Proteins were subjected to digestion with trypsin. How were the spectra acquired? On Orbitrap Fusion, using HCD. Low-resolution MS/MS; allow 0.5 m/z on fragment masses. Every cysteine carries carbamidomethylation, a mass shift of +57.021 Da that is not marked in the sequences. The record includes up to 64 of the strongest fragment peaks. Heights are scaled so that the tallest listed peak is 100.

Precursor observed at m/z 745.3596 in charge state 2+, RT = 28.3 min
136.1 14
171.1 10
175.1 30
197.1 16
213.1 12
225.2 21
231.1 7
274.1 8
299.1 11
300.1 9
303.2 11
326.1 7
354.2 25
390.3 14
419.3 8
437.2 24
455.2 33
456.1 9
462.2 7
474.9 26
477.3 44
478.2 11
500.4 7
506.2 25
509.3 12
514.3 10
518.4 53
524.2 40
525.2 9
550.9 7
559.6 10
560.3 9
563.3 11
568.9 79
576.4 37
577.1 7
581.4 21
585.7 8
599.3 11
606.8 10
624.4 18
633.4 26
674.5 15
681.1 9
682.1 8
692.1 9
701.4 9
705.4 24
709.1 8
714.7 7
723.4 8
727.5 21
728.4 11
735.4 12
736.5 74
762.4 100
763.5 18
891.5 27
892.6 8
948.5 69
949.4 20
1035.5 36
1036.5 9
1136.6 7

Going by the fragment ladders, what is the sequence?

Precursor record: m/z 745.3596 | charge 2+ | neutral mass 1488.705 Da.

Starting from water plus a proton (19.018), the y series reads from the C-terminus:
y1 175.1: +156.1 = R
y2 303.2: +128.1 = K/Q
y3 390.3: +87.1 = S
y4 477.3: +87.0 = S
y5 576.4: +99.1 = V
y6 705.4: +129.0 = E
y7 762.4: +57.0 = G
y8 891.5: +129.1 = E
y9 948.5: +57.0 = G
y10 1035.5: +87.0 = S
y11 1136.6: +101.1 = T
The last y ion falls 353.1 short of MH+, which corresponds to an unresolved gap

b fragments, read from the N-terminus, starting with one proton (1.007):
b2 225.2: +224.2 = a gap that could be H + S
b3 354.2: +129.0 = E
b4 455.2: +101.0 = T
b6 599.3: +144.1 = a gap that could be G + S

These steps get as far as {224.2}ETSGEGEVSS(K/Q)R, leaving the gaps open.

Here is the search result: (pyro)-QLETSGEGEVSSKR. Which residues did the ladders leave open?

224.2: (pyro)-QL, 224.116 by calculation
Whole peptide: calculated 1488.706 Da, measured 1488.705.

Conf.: near certain
Peak annotations: y7 762.4; y11++ 568.9; precursor-H2O++ 736.5; y9 948.5; y10++ 518.4; y4 477.3; b5-H2O 524.2; y5 576.4; y10 1035.5; b4 455.2; y1 175.1; y8 891.5; y12++ 633.4; y9++ 474.9; b3 354.2; b4-H2O 437.2; y6 705.4; b6-H2O 581.4; b2 225.2; y9 isotope 949.4; y7 isotope 763.5; a2 197.1; y3 390.3; y4 isotope 478.2; b6 599.3; y2 303.2; a5 514.3; y10 isotope 1036.5; b4 isotope 456.1; y8 isotope 892.6; y11 1136.6; a3 326.1